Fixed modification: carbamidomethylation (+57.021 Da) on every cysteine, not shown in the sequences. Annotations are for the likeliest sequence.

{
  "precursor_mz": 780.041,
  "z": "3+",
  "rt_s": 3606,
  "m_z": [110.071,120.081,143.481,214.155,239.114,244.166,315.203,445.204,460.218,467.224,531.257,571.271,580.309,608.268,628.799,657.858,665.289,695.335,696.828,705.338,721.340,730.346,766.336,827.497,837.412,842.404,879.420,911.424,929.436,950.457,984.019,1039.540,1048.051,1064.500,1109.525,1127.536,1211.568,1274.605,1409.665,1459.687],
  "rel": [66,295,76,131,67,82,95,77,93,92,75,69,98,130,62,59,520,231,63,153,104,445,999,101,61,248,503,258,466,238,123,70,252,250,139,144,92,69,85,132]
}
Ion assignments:
445.204	y5
608.268	y6 +Y
665.289	y7 +G
766.336	y8 +T
879.420	y9 +I
950.457	y10 +A
1064.500	y11 +N
1211.568	y12 +F
1409.665	y14 +PT
705.338	y14^2
239.114	b2 +HT
467.224	b4 +DI
580.309	b5 +L
695.335	b6 +D
842.404	b7 +F
929.436	b8 +S
1127.536	b10 +PT
1274.605	b11 +F
1459.687	b13 +NA
730.346	b13^2
837.412	b15^2 +IT
696.828	y14-NH3^2
911.424	b8-H2O
1109.525	b10-H2O
628.799	b11-H2O^2
721.340	b13-H2O^2
460.218	int(PTFN)
531.257	int(PTFNA)
110.071	imm. H
120.081	imm. F
Possible sequences:
1. HTDILDFSPTFNAITGYN[Ammonia-loss]GSGK (likely)
Observed mass: 2337.101 Da

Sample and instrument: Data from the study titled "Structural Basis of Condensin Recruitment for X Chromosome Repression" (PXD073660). This sample is of Caenorhabditis elegans origin. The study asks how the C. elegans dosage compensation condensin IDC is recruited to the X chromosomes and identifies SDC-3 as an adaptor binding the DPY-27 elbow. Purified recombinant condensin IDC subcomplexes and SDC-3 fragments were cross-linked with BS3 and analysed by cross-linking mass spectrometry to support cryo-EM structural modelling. Protein digestion was performed with trypsin. MS/MS acquired on Orbitrap Ascend.